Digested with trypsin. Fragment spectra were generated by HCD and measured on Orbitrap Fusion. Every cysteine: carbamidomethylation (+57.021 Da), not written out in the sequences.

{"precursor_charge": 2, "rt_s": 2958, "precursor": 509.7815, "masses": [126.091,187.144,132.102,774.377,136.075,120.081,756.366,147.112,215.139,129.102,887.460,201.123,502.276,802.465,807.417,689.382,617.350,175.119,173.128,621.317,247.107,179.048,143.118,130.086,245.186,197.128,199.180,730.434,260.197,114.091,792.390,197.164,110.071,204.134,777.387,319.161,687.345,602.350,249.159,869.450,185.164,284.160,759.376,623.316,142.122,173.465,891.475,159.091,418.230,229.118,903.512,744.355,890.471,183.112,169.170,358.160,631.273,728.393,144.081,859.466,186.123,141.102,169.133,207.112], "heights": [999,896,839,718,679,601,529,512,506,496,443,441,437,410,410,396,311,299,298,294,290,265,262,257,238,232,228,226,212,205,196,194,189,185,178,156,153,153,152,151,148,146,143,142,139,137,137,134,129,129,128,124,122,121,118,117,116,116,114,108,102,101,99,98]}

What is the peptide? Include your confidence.
KGPFADASLL
P(correct): 85%
Not ruled out: KGPFADASIL 10%
These differ only by I and L, which have the same mass.

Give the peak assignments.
{"y1 +L": 132.102, "y2 +L": 245.186, "b2 +KG": 186.123, "b7": 687.345, "b8 +S": 774.377, "b9 +L": 887.460, "y1-H2O": 114.091, "b8-H2O": 756.366, "b9-H2O": 869.450, "a9": 859.466, "immonium F": 120.081}

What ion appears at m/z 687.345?
Peak m/z 687.345 -> b7: the first 7 residues (KGPFADA), charge 1+.

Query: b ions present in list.
b2, b7, b8 and b9.